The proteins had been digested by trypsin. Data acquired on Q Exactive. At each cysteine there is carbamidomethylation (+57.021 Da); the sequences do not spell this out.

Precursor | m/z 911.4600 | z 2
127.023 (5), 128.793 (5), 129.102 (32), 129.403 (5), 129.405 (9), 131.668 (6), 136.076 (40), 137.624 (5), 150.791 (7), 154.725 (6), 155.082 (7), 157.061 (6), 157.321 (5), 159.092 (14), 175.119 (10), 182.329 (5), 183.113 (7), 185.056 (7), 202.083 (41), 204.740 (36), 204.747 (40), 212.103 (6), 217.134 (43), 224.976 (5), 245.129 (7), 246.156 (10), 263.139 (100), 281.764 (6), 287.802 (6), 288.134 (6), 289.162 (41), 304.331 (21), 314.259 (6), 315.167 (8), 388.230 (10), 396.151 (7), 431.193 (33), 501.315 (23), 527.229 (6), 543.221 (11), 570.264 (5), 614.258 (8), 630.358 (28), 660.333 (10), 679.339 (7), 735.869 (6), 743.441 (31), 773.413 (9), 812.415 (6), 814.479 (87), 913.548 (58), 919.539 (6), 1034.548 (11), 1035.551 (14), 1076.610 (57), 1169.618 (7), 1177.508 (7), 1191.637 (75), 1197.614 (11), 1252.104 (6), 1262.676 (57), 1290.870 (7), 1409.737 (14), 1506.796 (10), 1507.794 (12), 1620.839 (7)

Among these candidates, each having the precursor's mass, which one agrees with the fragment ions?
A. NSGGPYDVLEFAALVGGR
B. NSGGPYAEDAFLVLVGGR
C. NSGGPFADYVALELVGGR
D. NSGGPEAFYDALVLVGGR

C, peptide NSGGPFADYVALELVGGR. Matching the b and y ions to the spectrum gives 8 for A, 8 for B, 15 for C and 8 for D.

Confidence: 99%
Annotated peaks:
immonium Y: 136.076
internal GP: 155.082
y1: 175.119
b2-NH3: 185.056
b2: 202.083
internal GGP: 212.103
internal PF-CO: 217.134
internal PF: 245.129
internal YV: 263.139
y3: 289.162
y4: 388.230
b5-NH3: 396.151
internal PFAD: 431.193
y5: 501.315
b6-NH3: 543.221
b7-NH3: 614.258
y6: 630.358
y7: 743.441
y15-H2O^2: 773.413
y8: 814.479
y9: 913.548
y10: 1076.610
y11: 1191.637
y12: 1262.676
y13: 1409.737
y14: 1506.796
y14 isotope: 1507.794
y16: 1620.839